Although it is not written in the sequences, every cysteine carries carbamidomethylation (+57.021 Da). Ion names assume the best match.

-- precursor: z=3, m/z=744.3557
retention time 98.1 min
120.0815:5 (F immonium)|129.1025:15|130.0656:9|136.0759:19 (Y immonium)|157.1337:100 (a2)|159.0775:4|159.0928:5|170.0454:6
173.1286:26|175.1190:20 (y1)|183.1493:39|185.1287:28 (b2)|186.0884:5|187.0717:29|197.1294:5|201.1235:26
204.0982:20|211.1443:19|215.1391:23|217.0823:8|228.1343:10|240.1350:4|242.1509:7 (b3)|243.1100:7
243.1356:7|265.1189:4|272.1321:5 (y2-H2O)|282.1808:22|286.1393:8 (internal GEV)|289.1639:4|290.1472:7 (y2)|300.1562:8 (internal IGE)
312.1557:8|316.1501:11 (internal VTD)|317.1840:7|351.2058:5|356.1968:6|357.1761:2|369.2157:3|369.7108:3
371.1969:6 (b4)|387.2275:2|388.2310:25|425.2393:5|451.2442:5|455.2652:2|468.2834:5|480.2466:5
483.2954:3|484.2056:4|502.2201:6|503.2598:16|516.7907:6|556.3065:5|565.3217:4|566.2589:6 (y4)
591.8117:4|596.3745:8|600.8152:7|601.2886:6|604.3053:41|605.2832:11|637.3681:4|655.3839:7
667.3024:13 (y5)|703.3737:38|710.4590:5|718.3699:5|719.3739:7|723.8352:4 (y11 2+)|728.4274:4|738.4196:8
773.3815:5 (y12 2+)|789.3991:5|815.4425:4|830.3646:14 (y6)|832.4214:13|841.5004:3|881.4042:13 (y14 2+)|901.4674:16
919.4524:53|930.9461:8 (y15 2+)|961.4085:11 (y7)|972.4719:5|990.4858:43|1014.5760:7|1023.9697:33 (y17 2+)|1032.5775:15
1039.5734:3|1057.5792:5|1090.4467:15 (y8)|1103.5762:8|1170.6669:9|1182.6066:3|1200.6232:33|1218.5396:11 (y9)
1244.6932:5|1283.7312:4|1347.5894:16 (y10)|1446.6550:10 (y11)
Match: AIGEVTDVVEKEMYTFEDR [0.99]
Modified residues: none
Elemental formula: C97H151N23O35S
Calculated mass: 2230.0464 Da
Mass error: -0.5 ppm
Bond coverage: 15 of 18
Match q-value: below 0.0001
Order not fixed by the main ion series: A1-I2, T6-D7, F16-E17

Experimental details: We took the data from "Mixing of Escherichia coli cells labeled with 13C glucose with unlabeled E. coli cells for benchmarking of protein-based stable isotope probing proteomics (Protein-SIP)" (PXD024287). Source organism: Escherichia coli. Sample conditions: strain: K-12; material: cell pellet; medium: M9 minimal medium with glucose. Peptides were produced with trypsin as the protease. The instrument was Q Exactive Plus, and the fragmentation method was HCD.